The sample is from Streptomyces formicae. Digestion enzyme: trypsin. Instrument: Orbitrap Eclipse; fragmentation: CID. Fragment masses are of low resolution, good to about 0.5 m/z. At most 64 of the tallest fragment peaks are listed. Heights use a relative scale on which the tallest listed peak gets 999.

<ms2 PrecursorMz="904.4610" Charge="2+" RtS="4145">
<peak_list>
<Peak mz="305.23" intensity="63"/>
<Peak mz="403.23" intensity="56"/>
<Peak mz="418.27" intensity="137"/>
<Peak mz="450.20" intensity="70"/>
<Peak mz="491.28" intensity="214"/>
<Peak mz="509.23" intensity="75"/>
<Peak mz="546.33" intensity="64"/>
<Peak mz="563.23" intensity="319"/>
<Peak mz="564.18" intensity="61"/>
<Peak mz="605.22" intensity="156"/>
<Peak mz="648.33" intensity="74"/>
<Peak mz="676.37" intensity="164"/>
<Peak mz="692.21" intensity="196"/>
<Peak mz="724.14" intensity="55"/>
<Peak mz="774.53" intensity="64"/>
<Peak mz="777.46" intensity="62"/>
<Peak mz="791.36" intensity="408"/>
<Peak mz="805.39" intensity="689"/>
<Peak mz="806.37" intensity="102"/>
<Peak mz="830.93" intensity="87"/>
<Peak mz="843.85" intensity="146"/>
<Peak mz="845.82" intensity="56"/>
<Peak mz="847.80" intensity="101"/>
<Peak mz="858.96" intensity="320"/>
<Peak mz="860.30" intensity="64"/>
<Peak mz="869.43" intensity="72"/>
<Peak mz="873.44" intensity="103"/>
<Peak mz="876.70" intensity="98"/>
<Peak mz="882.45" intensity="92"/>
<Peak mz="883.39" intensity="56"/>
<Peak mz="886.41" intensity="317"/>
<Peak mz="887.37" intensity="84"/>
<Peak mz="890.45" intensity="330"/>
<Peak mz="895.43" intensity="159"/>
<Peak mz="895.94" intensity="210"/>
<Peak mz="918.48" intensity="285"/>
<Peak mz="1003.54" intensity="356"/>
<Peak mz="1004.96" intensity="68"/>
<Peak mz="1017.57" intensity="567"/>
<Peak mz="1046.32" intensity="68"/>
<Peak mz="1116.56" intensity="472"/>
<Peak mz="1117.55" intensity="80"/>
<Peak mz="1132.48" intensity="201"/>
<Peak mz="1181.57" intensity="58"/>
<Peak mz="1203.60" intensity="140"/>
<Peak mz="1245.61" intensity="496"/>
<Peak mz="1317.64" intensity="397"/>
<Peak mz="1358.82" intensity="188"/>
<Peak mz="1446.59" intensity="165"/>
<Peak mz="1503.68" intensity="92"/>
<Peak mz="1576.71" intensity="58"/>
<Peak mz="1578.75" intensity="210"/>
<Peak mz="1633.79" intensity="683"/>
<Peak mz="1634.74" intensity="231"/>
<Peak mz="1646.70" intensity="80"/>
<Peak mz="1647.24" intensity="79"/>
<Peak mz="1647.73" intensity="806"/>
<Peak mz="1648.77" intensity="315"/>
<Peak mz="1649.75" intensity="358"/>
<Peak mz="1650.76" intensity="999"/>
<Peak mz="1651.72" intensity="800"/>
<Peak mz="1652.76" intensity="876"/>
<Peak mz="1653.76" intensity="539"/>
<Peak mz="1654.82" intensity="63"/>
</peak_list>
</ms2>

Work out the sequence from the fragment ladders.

The precursor at m/z 904.4610 with charge 2+ has a neutral mass of 1806.907 Da.

Series: y; read from: C-terminus; start: water plus a proton (19.018):
y? 450.20: +431.18 = a gap of unknown composition
y? 563.23: +113.03 = L/I
y? 692.21: +128.98 = E
y? 791.36: +99.15 = V
y? 890.45: +99.09 = V
y? 1003.54: +113.09 = L/I
y? 1132.48: +128.94 = E
y? 1203.60: +71.12 = A
y? 1317.64: +114.04 = N
y? 1446.59: +128.95 = E
Remainder from the last y ion to MH+: 361.32 = G with the terminal +304.21

Stepping through the b ions from the N-terminus, beginning from a proton (1.007):
b? 491.28: +490.27 = a mass that would fit W, or A + D, or E + G, or S + V, after taking off the terminal +304.21
b? 605.22: +113.94 = N
b? 676.37: +71.15 = A
b? 805.39: +129.02 = E
b? 918.48: +113.09 = L/I
b? 1017.57: +99.09 = V
b? 1116.56: +98.99 = V
b? 1245.61: +129.05 = E
b? 1358.82: +113.21 = L/I
b? 1633.79: +274.97 = a mass that would fit C(+57.02) + D, or F + Q, or M(+15.99) + Q
What remains between the final b ion and the whole peptide (MH+, less water)? 156.11 = R

Result: (tmtpro)-GENAELVVEL{274.97}R, incomplete where a mass is shown. Mass does not tell L from I, so L stands for either.

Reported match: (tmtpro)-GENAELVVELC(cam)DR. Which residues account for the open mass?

C(cam)D accounts for the 274.97 gap (calc. 275.058).
Calculated mass 1806.911 Da; observed 1806.907 Da.

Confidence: 0.99
Fragment matches: 450.20 y3+, 491.28 b2+, 546.33 y4-NH3+, 563.23 y4+, 564.18 y4+ M+1, 605.22 b3+, 648.33 a4+, 676.37 b4+, 692.21 y5+, 777.46 a5+, 791.36 y6+, 805.39 b5+, 806.37 b5+ M+1, 873.44 y7-NH3+, 890.45 y7+, 895.43 precursor-H2O++, 918.48 b6+, 1003.54 y8+, 1017.57 b7+, 1116.56 b8+, 1117.55 b8+ M+1, 1132.48 y9+, 1203.60 y10+, 1245.61 b9+, 1317.64 y11+, 1358.82 b10+, 1446.59 y12+, 1633.79 b12+, 1634.74 b12+ M+1